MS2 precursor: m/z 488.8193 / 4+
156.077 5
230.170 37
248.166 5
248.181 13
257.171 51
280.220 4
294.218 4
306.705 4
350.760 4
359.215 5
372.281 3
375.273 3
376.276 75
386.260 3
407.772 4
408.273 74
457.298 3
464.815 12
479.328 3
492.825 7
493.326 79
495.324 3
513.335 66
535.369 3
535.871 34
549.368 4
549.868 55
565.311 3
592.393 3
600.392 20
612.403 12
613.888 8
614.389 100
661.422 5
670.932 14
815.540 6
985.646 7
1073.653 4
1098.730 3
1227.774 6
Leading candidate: [TMT6plex]-K[TMT6plex]LDIGLELVHK[TMT6plex]
P(correct): 0.99
PTMs: a TMT 6/10/11-plex tag on the N-terminus, a TMT 6/10/11-plex tag on K1 and a TMT 6/10/11-plex tag on K11; Formula: C82[13C]12H161N18[15N]3O22; Precursor error: +2.2 ppm; Cleavages seen: 10 of 10; Protein: Tudor and KH domain-containing protein (TDRKH, Q9Y2W6); Organism: Homo sapiens; Observed mass: 1951.248 Da
Fragment ions: 230.170 is tag ion; 257.171 is y2^2; 294.218 is b1^2; 306.705 is y3^2; 350.760 is b2^2; 376.276 is y1; 408.273 is b3^2; 464.815 is b4^2; 493.326 is b5^2; 495.324 is y2-18; 513.335 is y2; 549.868 is b6^2; 612.403 is y3; 614.389 is b7^2; 670.932 is b8^2; 815.540 is b3; 985.646 is b5; 1098.730 is b6; 1227.774 is b7

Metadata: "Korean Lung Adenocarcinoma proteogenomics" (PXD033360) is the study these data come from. Sampled organism(s): Homo sapiens. Sample details: material: lung tissue; clinical group: never-smoker lung adenocarcinoma without EGFR or ALK alteration; extract: tryptic peptides, high-pH reversed-phase fraction, global proteome; fraction: 20. Protein cleavage by trypsin. Instrument used: Q Exactive. Fragmentation used: HCD.